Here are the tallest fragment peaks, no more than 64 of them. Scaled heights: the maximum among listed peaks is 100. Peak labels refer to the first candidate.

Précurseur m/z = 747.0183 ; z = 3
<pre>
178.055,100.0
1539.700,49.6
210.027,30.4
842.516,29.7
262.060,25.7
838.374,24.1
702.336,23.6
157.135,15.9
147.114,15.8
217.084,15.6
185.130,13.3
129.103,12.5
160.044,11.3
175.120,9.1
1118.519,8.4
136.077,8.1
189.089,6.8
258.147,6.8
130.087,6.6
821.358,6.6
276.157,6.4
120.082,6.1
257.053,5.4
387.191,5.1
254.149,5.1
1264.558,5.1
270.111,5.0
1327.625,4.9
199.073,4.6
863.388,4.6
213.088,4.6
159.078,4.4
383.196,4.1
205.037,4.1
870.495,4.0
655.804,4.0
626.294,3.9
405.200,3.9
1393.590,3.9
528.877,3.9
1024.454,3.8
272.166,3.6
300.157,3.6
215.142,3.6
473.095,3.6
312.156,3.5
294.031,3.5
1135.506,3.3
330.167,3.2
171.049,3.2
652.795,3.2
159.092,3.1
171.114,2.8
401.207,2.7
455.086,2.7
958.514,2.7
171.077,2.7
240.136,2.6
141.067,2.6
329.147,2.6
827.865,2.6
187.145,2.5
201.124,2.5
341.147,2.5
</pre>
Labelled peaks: 147.11 y1 +K; 276.16 y2 +E; 405.20 y3 +E; 702.34 y6 +PAE; 1327.63 y11; 1539.70 y13 +PD; 827.87 y14++ +D; 863.39 y15++ +A; 185.13 b2 +LA; 272.17 b3 +S; 401.21 b4 +E; 129.10 y1-H2O; 130.09 y1-NH3; 258.15 y2-H2O; 387.19 y3-H2O; 655.80 y11-NH3++; 254.15 b3-H2O; 383.20 b4-H2O; 157.14 a2; 300.16 internal LAD; 312.16 internal SEL-H2O; 330.17 internal SEL; 341.15 internal PDQ
Potential peptides: {"LASELADPDQPREDPAEEEK": "99%"}
Elemental formula: C93H147N25O39
Theoretical neutral mass: 2238.0288 Da
Mass error: +1.9 ppm
Matched intensity: 35%
Bond coverage: 11 of 19
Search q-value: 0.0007
From protein: Sodium-dependent phosphate transporter 2 (SLC20A2, Q08357)
Location: 456-475
Order not shown by the fragments: L1-A2, P8-D9, Q10-D14, P15-E17

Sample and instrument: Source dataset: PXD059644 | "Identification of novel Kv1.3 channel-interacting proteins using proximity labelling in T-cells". This sample is of Homo sapiens origin. Recorded for this sample: strain: Jurkat clone E6-1; material: cells; medium: RPMI-1640 with 10% FBS. Proteins were subjected to digestion with trypsin. Which instrument? Q Exactive. The software merged each recognised isotope cluster into one peak at charge 1.